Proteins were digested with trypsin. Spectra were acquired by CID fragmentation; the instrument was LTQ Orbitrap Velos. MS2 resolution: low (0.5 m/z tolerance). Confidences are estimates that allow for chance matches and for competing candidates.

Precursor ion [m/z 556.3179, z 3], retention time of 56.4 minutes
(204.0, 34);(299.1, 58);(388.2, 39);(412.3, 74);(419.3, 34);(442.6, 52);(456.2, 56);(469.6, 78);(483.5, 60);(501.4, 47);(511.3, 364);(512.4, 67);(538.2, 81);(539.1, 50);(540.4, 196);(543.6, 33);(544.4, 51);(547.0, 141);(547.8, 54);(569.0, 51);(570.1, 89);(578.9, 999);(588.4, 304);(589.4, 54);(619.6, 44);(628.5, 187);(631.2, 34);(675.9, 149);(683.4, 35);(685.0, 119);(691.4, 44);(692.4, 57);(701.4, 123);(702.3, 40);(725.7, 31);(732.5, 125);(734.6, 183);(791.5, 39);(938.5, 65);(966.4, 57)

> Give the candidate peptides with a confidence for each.
1) AQVIVPDDQLSLAIGK, almost certain

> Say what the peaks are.
y2: 204.0
y4: 388.2
b4: 412.3
y5: 501.4
b5: 511.3
b5 13C: 512.4
b10²⁺: 540.4
y11-H2O²⁺: 570.1
y11²⁺: 578.9
y6: 588.4
y6 13C: 589.4
y12²⁺: 628.5
b13²⁺ or y13-H2O²⁺: 675.9
y7-H2O: 683.4
y13²⁺: 685.0
y7: 701.4
y7 13C: 702.3
b14²⁺: 732.5
y14²⁺: 734.6
b9: 966.4